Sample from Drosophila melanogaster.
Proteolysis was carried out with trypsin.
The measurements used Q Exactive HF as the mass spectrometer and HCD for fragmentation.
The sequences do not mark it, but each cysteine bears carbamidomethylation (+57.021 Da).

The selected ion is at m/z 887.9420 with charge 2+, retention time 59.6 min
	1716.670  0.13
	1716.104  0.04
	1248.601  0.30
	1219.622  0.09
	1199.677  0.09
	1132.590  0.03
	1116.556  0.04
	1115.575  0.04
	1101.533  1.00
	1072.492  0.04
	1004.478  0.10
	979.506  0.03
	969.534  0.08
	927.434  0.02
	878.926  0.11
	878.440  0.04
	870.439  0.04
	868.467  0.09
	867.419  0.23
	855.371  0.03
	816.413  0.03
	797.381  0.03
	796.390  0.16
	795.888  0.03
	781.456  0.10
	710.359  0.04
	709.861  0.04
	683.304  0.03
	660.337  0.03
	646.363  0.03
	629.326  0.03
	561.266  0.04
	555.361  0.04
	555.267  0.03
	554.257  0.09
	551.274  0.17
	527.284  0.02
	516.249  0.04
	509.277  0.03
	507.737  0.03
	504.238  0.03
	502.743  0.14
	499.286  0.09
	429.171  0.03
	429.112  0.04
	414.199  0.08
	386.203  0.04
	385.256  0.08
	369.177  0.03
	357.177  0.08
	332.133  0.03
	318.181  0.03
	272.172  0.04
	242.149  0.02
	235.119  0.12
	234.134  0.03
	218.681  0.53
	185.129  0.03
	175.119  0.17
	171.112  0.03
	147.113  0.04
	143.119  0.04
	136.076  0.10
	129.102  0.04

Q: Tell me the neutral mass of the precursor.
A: The expression (m/z − 1.00728) × 2 evaluates to 1773.869 Da.

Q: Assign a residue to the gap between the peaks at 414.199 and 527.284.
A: Taking the difference yields 113.085, in agreement with leucine or isoleucine (L/I), residue mass 113.084.

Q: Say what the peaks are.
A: 175.119 -> y1 +R, 554.257 -> y4 +YSE, 683.304 -> y5 +E, 796.390 -> y6 +L, 867.419 -> y7 +A, 1004.478 -> y8 +H, 502.743 -> y8(2+), 1101.533 -> y9 +P, 551.274 -> y9(2+), 1248.601 -> y10 +F, 709.861 -> y12(2+) +GL, 795.888 -> y14(2+) +GD, 185.129 -> b2 +LA, 242.149 -> b3 +G, 357.177 -> b4 +D, 414.199 -> b5 +G, 527.284 -> b6 +L, 979.506 -> b10, 509.277 -> b6-H2O, 386.203 -> a5, 499.286 -> a6, 878.926 -> p-H2O(2+), 143.119 -> int. GL-CO, 171.112 -> int. GL, 235.119 -> int. PH, 318.181 -> int. GLF, 136.076 -> imm(Y), 710.359 -> y12(2+) M+1

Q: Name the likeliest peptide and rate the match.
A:
1) LAGDGLFPHALEYSER	secure